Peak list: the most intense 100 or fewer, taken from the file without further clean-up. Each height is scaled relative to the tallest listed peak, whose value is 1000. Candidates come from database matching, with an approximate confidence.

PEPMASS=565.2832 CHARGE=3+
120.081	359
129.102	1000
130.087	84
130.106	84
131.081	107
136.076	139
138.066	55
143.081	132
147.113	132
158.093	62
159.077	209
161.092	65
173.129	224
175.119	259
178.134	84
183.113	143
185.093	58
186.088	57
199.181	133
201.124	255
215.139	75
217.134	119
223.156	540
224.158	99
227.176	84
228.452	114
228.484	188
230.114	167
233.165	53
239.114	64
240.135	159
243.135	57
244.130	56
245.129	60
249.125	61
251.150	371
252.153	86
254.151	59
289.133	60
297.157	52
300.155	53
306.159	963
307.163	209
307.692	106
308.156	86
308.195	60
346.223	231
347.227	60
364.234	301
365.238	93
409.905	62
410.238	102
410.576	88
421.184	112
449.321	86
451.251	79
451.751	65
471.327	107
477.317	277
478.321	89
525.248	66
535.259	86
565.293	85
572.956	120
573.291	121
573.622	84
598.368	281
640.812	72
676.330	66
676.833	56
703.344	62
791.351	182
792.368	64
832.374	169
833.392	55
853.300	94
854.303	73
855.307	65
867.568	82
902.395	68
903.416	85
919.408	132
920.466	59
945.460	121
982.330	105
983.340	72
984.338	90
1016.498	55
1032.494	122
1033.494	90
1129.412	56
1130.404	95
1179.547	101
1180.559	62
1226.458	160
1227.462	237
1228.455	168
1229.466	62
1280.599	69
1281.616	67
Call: ISAAATFIQHECFQK
Estimated confidence: very high, 99%
PTMs: none | Mass error: -0.9 ppm | Taxon: Homo sapiens
Matched peaks: 120.08 [Imm-F], 129.10 [y_1-H2O], 130.09 [y_1-NH3], 130.11 [y_1-H2O iso1], 147.11 [y_1], 173.13 [a_2], 183.11 [b_2-H2O], 201.12 [b_2], 254.15 [b_3-H2O], 525.25 [y_4], 640.81 [y_10^2], 676.33 [y_11^2], 676.83 [y_11^2 iso1], 703.34 [y_12-NH3^2], 791.35 [y_6], 902.40 [y_7-NH3], 919.41 [y_7], 1032.49 [y_8], 1033.49 [y_8 iso1], 1179.55 [y_9], 1180.56 [y_9 iso1], 1280.60 [y_10]

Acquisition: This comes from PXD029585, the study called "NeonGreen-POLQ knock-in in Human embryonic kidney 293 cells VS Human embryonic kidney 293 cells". Organism(s): Homo sapiens. Sample details: strain: HEK-293T; material: nuclear extract; extract: mNeonGreen-Trap immunoprecipitation. Protease for the digest: trypsin. Instrument = Orbitrap Exploris 480; fragmentation = HCD.